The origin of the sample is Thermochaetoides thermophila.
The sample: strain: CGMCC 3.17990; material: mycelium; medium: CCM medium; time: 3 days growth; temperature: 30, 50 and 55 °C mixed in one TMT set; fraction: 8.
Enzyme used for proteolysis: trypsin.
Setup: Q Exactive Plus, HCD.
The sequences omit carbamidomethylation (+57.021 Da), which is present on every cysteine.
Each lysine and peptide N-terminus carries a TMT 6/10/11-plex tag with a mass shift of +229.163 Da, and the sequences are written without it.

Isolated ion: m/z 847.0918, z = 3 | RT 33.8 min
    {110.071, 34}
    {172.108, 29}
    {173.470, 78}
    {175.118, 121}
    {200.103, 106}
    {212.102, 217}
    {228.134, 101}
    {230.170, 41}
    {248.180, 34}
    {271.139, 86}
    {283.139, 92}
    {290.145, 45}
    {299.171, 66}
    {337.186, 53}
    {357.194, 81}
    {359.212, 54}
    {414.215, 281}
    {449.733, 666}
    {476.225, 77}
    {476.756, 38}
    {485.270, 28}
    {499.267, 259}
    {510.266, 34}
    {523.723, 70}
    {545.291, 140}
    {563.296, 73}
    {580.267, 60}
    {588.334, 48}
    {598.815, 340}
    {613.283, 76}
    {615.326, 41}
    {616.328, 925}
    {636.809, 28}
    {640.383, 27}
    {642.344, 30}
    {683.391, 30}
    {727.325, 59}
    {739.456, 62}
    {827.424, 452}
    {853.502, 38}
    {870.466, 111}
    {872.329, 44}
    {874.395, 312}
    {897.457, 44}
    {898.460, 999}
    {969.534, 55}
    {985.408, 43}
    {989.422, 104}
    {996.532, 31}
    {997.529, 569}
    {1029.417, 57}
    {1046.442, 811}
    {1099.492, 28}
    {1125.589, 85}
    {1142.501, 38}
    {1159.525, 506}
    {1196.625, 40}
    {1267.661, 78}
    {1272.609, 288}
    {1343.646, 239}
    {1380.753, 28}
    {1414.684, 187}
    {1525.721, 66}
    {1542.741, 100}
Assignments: 175.118 y1+, 290.145 y2+, 476.225 y3+, 613.283 y4+, 727.325 y5+, 874.395 y6+, 989.422 y7+, 1046.442 y8+, 523.723 y8++, 1159.525 y9+, 580.267 y9++, 1272.609 y10+, 636.809 y10++, 1343.646 y11+, 1414.684 y12+, 1542.741 y13+, 359.212 b1+, 545.291 b2+, 616.328 b3+, 827.424 b5+, 898.460 b6+, 997.529 b7+, 1125.589 b8+, 1196.625 b9+, 1267.661 b10+, 1380.753 b11+, 1029.417 y8-NH3+, 1142.501 y9-NH3+, 1525.721 y13-NH3+, 588.334 a3+, 870.466 a6+, 969.534 a7+, 172.108 QA-CO internal, 200.103 QA internal, 212.102 PN internal, 228.134 VQ internal, 271.139 QAA internal, 283.139 APN internal, 299.171 AVQ internal, 510.266 PNAVQ internal, 110.071 immonium H, 230.170 tag ion
Top candidate: EWAPNAVQAALIGDFNHWDR
ID confidence: confident
Elemental formula: C113[13C]4H168N31[15N]O32 | Mass error: -2.8 ppm | Share of listed intensity explained: 76% | Bond coverage: 18 of 19 | Taxon: Chaetomium thermophilum | Observed mass: 2538.254 Da | Residues whose order the peaks leave open: P4-N5